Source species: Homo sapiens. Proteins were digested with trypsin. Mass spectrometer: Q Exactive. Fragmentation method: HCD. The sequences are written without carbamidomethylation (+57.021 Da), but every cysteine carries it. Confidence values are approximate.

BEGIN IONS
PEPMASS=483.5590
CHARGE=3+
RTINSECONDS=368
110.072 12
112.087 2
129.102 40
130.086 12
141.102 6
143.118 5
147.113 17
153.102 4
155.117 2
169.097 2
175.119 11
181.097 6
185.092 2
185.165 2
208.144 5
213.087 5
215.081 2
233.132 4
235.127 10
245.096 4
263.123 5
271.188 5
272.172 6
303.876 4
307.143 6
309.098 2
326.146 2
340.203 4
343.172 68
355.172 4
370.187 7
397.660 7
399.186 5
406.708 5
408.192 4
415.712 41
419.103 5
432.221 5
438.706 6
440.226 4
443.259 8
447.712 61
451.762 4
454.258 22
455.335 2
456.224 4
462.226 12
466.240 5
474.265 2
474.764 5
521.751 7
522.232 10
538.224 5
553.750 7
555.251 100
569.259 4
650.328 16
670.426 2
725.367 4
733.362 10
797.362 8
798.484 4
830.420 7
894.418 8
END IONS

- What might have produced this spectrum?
  RADPDPM(ox)KNTCK (99%)

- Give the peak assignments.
  b5 = 555.25, b3 = 343.17, y7++ = 447.71, y7-CH4SO++ = 415.71, y1-H2O = 129.10, y1 = 147.11, y5 = 650.33, y1-NH3 = 130.09, precursor-CH4SO+++ = 462.23, y4 = 522.23, y6-CH4SO = 733.36, y6 = 797.36, y7 = 894.42, y9++ = 553.75, y7-CH4SO = 830.42, y9-CH4SO++ = 521.75, y2 = 307.14, y7-H2O++ = 438.71, y6++ = 399.19, int(DP) = 213.09, b5-NH3 = 538.22, int(PM(ox)) = 245.10, y3 = 408.19, b4 = 440.23, b3-NH3 = 326.15, int(DP-CO) = 185.09, immonium R-NH3 = 112.09

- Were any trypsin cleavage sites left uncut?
  Count: 2. Location: after R1 and K8.

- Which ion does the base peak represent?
  It is b5 at m/z 555.251: the first 5 residues (RADPD), charge 1+.